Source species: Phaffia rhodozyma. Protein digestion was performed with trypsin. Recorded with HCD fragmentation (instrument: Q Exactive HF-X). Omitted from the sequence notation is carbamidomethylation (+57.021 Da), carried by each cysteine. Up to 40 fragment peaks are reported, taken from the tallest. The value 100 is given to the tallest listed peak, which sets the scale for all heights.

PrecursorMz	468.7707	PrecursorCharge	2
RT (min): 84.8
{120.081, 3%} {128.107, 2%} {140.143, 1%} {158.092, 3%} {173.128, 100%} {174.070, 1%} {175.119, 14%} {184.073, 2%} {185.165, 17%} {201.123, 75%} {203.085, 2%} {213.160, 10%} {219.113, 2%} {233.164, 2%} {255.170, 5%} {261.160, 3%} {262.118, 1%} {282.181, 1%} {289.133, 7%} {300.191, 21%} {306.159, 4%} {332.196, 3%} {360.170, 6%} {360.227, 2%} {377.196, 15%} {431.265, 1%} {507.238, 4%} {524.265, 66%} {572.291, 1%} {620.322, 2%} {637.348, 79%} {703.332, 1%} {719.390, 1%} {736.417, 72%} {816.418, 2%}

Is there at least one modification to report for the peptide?
The answer is no.

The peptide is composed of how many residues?
Its length is 8 residues.

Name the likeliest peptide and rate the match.
SLVLFAMR, probability 99%

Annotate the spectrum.
y_1 175.119
y_2 306.159
y_3 377.196
y_4 524.265
y_5 637.348
y_6 736.417
b_2 201.123
b_3 300.191
y_1-NH3 158.092
y_2-NH3 289.133
y_3-NH3 360.170
y_4-NH3 507.238
y_5-NH3 620.322
y_6-NH3 719.390
b_3-H2O 282.181
a_2 173.128
internal LV-CO 185.165
internal AM 203.085
internal LV 213.160
internal FA 219.113
internal LF-CO 233.164
internal LF 261.160
internal LFA 332.196
internal VLF 360.227
internal VLFA 431.265
immonium F 120.081

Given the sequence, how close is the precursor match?
The calculated m/z equals 468.7704; accordingly, the error equals +0.6 ppm.